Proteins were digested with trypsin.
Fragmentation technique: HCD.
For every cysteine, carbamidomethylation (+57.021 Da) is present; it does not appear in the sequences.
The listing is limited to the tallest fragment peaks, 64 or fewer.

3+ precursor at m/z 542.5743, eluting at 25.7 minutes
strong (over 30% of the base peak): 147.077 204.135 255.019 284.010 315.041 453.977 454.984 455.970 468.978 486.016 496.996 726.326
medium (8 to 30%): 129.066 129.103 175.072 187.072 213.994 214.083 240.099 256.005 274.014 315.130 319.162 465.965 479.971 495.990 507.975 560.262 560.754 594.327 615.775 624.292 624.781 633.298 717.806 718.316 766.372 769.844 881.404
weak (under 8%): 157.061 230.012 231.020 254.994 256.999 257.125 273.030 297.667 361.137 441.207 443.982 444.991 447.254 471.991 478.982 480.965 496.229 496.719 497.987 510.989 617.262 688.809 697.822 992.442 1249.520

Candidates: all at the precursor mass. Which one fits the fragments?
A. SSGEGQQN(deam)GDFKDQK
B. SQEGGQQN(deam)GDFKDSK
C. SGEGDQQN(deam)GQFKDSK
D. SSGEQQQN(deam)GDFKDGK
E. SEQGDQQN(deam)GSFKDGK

SSGEQQQN(deam)GDFKDGK (D).

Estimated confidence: 99%
Ions assigned:
204.14: y2
319.16: y3
447.25: y4
594.33: y5
297.67: y5^2+
766.37: y7
881.40: y8
441.21: y8^2+
633.30: y11^2+
697.82: y12^2+
726.33: y13^2+
769.84: y14^2+
175.07: b2
361.14: b4
617.26: b6
129.10: y1-H2O
992.44: y9-NH3
496.23: y9-H2O^2+
496.72: y9-NH3^2+
560.26: y10-H2O^2+
560.75: y10-NH3^2+
624.29: y11-H2O^2+
624.78: y11-NH3^2+
688.81: y12-H2O^2+
717.81: y13-NH3^2+
157.06: b2-H2O
214.08: b3-H2O
147.08: a2
315.13: internal GEQ